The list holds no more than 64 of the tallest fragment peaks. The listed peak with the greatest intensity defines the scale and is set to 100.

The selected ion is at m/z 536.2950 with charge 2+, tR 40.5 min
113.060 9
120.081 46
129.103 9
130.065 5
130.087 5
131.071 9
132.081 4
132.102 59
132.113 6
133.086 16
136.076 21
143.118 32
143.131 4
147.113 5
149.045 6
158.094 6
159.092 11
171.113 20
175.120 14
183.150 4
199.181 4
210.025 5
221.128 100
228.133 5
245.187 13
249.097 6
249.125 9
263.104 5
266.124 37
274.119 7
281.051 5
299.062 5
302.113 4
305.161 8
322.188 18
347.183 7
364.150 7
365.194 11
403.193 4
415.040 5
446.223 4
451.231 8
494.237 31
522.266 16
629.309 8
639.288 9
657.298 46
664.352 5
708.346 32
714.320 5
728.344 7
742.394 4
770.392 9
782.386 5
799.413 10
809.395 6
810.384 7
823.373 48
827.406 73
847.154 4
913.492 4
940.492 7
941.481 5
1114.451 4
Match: HQVEYLGLL
Confidence: very high, 99%
Modifications: none
Calculated mass: 1070.5760 Da
Mass error: -0.6 ppm
Share of listed intensity explained: 40%
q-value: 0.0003
Observed mass: 1070.575 Da
Specificity: one end was not made by the enzyme
Residues the ladder does not order: H1-Q2
Fragment assignments: 827.406 (b(7)), 132.102 (y(1)), 657.298 (b(5)), 266.124 (b(2)), 494.237 (b(4)), 136.076 (imm. Y), 245.187 (y(2)), 365.194 (b(3)), 799.413 (a(7)), 770.392 (b(6)), 639.288 (b(5)-H2O), 629.309 (a(5)), 810.384 (b(7)-NH3), 940.492 (b(8)), 347.183 (b(3)-H2O), 809.395 (b(7)-H2O), 249.097 (b(2)-NH3), 742.394 (a(6))

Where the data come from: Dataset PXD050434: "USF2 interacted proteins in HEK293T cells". Sample from Homo sapiens. The sample: strain: HEK293T; material: cells; genotype: overexpression of GFP-USF2; treatment: GFP-Trap pull-down (bait GFP-USF2); extract: GFP-Trap eluate. Protein cleavage by trypsin. For these measurements the instrument was Orbitrap Exploris 240 and fragmentation was done by HCD.